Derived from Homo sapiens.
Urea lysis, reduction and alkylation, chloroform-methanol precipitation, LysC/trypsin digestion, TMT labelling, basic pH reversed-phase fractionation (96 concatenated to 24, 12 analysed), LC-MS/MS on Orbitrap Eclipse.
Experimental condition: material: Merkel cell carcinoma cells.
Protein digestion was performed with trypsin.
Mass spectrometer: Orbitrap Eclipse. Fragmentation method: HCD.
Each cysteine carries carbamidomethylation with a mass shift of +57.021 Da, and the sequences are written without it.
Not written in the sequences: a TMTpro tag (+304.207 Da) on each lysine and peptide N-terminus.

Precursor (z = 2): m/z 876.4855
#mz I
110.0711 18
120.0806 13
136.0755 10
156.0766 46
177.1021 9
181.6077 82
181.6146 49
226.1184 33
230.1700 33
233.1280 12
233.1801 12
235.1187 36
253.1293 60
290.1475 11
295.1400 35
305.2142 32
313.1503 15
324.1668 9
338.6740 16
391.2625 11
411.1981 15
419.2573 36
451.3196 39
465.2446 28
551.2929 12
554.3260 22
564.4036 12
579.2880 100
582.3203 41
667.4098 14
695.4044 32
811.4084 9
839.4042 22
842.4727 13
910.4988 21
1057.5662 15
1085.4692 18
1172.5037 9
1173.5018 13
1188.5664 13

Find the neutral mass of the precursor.
Subtract 1.00728 from the m/z and multiply the result by 2: 1750.956 Da.

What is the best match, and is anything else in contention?
NYLFGCELK
ID confidence: 99%

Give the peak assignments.
b2 at 582.32, y1 at 451.32, b1 at 419.26, b3 at 695.40, cleaved tag at 305.21, a2 at 554.33, y5 at 910.50, y6 at 1057.57, a3 at 667.41, imm. F at 120.08, b7 at 1188.57, b4 at 842.47, y2 at 564.40, a1 at 391.26, imm. Y at 136.08